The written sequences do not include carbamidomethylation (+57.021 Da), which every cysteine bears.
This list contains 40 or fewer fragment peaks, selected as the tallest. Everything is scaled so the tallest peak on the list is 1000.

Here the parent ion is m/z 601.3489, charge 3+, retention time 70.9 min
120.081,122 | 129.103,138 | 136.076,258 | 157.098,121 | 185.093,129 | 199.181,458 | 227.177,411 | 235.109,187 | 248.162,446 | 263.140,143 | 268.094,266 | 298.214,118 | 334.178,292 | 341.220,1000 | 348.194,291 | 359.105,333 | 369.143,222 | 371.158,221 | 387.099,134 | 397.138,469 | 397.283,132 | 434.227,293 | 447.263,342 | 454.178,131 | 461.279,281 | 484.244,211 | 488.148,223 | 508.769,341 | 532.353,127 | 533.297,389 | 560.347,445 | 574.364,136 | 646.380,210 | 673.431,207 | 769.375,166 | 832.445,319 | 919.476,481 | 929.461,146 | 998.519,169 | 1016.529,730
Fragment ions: 129.103 [y1-H2O]; 136.076 [immonium Y]; 157.098 [internal-PS-CO]; 185.093 [internal-PS]; 199.181 [a2]; 227.177 [b2]; 235.109 [internal-YA]; 248.162 [y2]; 263.140 [internal-VY]; 298.214 [internal-AIL]; 334.178 [internal-VYA]; 348.194 [internal-YAI]; 371.158 [internal-PSGE]; 434.227 [y4]; 447.263 [internal-LVYA]; 461.279 [internal-YAIL]; 484.244 [internal-PSGEI]; 508.769 [y10(2+)]; 532.353 [a5]; 533.297 [y5]; 560.347 [b5]; 646.380 [y6]; 673.431 [b6]; 832.445 [y8]; 919.476 [y9]; 998.519 [y10-H2O]; 1016.529 [y10]
Potential peptides: {"LLVYAILPSGEIVADTK": 0.99}
Share of listed intensity explained: 69%
Cleavages seen: 10 of 16
Species: Zalophus californianus
Precursor neutral mass: 1801.025 Da
Order taken from the database: V3-A5, G10-E11, A14-D15, T16-K17

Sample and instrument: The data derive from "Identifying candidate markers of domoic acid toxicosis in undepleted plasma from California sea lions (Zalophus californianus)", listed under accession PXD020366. Sample: Zalophus californianus. Experimental condition: material: plasma, undepleted. Proteolysis: trypsin. Measured on Orbitrap Fusion Lumos.